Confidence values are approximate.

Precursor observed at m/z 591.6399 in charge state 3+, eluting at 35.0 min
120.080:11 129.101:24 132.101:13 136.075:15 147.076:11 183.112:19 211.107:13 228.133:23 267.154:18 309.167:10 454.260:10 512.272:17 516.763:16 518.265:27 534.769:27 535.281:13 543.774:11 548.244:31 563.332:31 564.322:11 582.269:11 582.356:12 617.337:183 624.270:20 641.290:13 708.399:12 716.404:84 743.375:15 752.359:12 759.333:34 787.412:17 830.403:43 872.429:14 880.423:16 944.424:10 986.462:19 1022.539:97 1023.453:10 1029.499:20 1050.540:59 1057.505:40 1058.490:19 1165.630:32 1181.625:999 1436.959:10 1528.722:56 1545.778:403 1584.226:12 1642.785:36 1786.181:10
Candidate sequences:
#1 LNPRFDENAVVRNTQ 99%
Mods: none; Monoisotopic mass: 1771.8965 Da; Precursor mass error: +0.7 ppm; Intensity explained: 40%; Backbone bonds with an ion: 9 of 14; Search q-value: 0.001; Protein's organism: Homo sapiens; Neutral mass: 1771.898 Da; Order not shown by the fragments: P3-D6, R12-T14
Peak identities: 147.076 -> y1 | 518.265 -> y4 | 617.337 -> y5 | 309.167 -> y5^2 | 716.404 -> y6 | 1545.778 -> y13 | 830.403 -> y14^2 | 228.133 -> b2 | 743.375 -> b6 | 872.429 -> b7 | 986.462 -> b8 | 1057.505 -> b9 | 1528.722 -> y13-NH3 | 1642.785 -> y14-NH3 | 211.107 -> b2-NH3 | 1029.499 -> a9 | 548.244 -> internal RFDE | 759.333 -> internal PRFDEN | 120.080 -> immonium F

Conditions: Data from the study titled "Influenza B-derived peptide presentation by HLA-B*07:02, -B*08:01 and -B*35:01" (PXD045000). Sampled organism(s): Homo sapiens. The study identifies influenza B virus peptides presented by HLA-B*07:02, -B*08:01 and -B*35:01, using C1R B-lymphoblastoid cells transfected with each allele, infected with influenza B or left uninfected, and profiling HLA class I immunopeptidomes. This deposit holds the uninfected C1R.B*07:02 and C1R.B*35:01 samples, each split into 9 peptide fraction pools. Sample details: strain: C1R.B*07:02; material: B-lymphoblastoid cells; genotype: transfected with HLA-B*07:02; treatment: uninfected; extract: HLA class I peptides immunopurified with W6/32 antibody; fraction: pool 3. Protease digestion: not performed. MS used: Q Exactive.